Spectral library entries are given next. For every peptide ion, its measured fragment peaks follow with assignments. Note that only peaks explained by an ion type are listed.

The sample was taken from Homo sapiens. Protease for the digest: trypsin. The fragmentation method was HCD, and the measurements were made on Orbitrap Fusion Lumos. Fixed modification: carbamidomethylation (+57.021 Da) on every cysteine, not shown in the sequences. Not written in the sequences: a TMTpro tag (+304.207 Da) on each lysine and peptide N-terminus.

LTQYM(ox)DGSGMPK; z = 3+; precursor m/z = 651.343
x=136.076 y=18 = imm. Y
x=263.070 y=6 = M(ox)D internal
x=274.690 y=24 = y2²⁺
x=305.214 y=5 = tag ion
x=320.091 y=3 = M(ox)DG internal
x=418.299 y=15 = b1
x=426.133 y=5 = YM(ox)D internal
x=451.320 y=22 = y1
x=501.336 y=3 = b2-H2O
x=519.347 y=11 = b2
x=548.373 y=100 = y2
x=619.410 y=4 = a3
x=629.395 y=6 = b3-H2O
x=647.406 y=46 = b3
x=679.414 y=3 = y3
x=736.435 y=7 = y4
x=782.474 y=6 = a4
x=793.444 y=3 = b4-NH3
x=810.469 y=33 = b4
x=823.468 y=2 = y5
x=893.506 y=3 = b5-CH4SO
x=957.505 y=7 = b5
x=1072.531 y=3 = b6
x=1209.607 y=3 = b9-CH4SO
x=1273.607 y=4 = b9
Conf.: near certain